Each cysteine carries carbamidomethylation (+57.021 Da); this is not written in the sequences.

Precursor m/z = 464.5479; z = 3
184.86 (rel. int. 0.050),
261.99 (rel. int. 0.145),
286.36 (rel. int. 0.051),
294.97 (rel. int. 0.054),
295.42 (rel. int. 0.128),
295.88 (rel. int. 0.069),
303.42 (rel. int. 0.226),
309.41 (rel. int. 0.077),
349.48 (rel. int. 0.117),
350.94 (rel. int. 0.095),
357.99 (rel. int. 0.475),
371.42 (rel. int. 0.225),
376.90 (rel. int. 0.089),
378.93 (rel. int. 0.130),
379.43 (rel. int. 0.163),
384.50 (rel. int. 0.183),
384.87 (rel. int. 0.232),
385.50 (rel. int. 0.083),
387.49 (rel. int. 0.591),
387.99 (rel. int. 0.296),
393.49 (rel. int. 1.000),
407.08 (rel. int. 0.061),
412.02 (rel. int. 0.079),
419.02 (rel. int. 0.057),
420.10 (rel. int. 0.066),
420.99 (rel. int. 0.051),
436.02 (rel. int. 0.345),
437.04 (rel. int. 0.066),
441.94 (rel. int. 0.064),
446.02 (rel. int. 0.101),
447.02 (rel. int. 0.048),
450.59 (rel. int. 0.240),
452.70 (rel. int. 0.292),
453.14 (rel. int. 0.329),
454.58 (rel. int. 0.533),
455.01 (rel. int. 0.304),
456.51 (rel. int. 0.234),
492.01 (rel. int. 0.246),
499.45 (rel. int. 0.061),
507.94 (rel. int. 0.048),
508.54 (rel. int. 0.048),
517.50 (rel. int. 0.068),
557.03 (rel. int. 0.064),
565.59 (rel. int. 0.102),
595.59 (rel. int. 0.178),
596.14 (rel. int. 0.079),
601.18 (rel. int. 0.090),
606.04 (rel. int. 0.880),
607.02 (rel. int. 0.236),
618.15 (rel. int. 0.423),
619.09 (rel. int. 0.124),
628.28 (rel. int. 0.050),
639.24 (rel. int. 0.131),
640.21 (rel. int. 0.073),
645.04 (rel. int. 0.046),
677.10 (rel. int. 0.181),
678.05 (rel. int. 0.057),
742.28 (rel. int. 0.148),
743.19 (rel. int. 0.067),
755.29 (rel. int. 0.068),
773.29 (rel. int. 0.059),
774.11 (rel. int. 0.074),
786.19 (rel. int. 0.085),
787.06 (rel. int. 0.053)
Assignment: NSRPYPANDDSR
Conf.: confident, 99%
Molecular formula: C56H86N20O22
Precursor error: -0.5 ppm
Explained intensity: 55%
Bonds covered: 10 of 11
Peak assignments: 261.99 = y2, 376.90 = y3, 492.01 = y4, 606.04 = y5, 303.42 = y5^2, 677.10 = y6, 774.11 = y7, 387.49 = y7^2, 517.50 = y9^2, 595.59 = y10^2, 639.24 = y11^2, 455.01 = b4, 618.15 = b5, 786.19 = b7, 393.49 = b7^2, 450.59 = b8^2, 565.59 = b10^2, 184.86 = b2-NH3, 384.50 = b7-H2O^2, 357.99 = b3 or b6^2, 607.02 = y5 isotope, 619.09 = b5 isotope, 678.05 = y6 isotope, 787.06 = b7 isotope

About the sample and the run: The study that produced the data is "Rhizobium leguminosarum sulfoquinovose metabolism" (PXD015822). The sample originates from Rhizobium cf. leguminosarum. Sample conditions: material: whole cell lysate; treatment: sulfoquinovose. Protein cleavage by trypsin. The peptide ions were fragmented by CID; the mass spectrometer was LTQ Orbitrap Elite. MS2 resolution: low (0.5 m/z tolerance).